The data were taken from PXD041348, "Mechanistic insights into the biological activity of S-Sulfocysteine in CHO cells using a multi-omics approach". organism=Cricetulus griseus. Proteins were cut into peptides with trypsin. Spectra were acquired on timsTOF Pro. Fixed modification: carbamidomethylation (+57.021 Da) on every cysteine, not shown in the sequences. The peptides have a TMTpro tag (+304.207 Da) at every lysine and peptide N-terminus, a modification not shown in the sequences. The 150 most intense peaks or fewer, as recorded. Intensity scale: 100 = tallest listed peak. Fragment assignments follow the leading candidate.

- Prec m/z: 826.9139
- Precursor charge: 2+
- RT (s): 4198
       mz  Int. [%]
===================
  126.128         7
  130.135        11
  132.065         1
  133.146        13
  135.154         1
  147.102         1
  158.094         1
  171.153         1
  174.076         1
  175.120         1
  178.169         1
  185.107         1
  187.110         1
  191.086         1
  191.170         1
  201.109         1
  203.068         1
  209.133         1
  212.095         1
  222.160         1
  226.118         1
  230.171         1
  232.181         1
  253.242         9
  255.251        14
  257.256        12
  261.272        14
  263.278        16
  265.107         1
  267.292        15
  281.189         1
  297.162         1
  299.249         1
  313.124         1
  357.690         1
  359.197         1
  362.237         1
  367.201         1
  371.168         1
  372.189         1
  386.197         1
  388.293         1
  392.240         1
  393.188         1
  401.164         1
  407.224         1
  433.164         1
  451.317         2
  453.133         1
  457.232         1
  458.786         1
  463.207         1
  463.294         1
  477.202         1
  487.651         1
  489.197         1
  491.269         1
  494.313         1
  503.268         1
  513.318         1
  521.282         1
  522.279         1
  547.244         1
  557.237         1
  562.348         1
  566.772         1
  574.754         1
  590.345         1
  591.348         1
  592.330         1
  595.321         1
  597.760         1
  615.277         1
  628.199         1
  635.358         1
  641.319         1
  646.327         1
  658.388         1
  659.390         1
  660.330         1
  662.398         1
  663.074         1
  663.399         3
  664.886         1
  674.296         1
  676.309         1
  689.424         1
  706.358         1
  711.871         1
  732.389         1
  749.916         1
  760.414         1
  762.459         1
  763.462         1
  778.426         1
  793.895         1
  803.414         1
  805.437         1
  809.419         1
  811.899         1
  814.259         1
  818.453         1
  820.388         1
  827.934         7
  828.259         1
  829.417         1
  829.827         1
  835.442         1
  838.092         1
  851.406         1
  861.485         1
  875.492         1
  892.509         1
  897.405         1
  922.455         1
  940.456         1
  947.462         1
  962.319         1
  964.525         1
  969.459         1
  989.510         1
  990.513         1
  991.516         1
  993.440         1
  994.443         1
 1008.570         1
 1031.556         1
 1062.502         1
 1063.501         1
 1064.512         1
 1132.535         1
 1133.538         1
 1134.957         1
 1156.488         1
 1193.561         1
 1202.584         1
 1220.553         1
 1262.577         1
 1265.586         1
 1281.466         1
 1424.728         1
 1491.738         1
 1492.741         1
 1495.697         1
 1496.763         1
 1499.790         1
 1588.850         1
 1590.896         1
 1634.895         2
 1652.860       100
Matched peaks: 126.128 -> reporter ion, 130.135 -> reporter ion, 133.146 -> reporter ion, 135.154 -> reporter ion, 158.094 -> y1-NH3, 175.120 -> y1, 392.240 -> b1, 393.188 -> y3, 521.282 -> b2, 566.772 -> y11++, 590.345 -> a3, 706.358 -> y6, 732.389 -> b4, 803.414 -> b5, 947.462 -> b7, 1062.502 -> b8, 1063.501 -> b8 iso1, 1132.535 -> y11, 1133.538 -> y11 iso1
Candidate: SEPNAGSDVVSMR
P(correct): 0.60
Also possible: none of these [0.40]